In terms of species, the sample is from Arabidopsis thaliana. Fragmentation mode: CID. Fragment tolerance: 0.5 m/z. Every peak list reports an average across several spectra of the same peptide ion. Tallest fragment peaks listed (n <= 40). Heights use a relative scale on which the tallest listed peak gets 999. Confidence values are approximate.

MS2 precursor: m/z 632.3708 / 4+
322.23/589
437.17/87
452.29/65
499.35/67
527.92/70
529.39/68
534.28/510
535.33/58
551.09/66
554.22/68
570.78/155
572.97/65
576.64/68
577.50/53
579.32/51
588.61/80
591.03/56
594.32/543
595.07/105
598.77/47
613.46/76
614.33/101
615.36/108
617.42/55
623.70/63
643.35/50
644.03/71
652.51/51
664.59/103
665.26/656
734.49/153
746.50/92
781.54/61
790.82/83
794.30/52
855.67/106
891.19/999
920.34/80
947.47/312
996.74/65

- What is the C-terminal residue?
  That is arginine (R).

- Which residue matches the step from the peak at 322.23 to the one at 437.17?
  Here the gap is 114.94, a match for aspartate (D) with its residue mass of 115.03.

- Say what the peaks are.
    322.23 y2 +FR
  437.17 y3 +D
  534.28 y4 +P
  746.50 y6 +LV
  652.51 y11²⁺
  452.29 b1 +[iTRAQ8plex]-F
  499.35 b3²⁺ +LK[iTRAQ8plex]
  734.49 b7²⁺
  790.82 b8²⁺ +I
  855.67 b9²⁺ +E
  891.19 b10²⁺ +A
  947.47 b11²⁺ +L
  615.36 y5-H2O
  535.33 y4 M+1

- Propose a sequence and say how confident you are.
  [iTRAQ8plex]-FLK[iTRAQ8plex]PEMLIEALVPDFR
P(correct): 0.99

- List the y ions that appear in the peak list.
  y2, y3, y4, y6 and y11.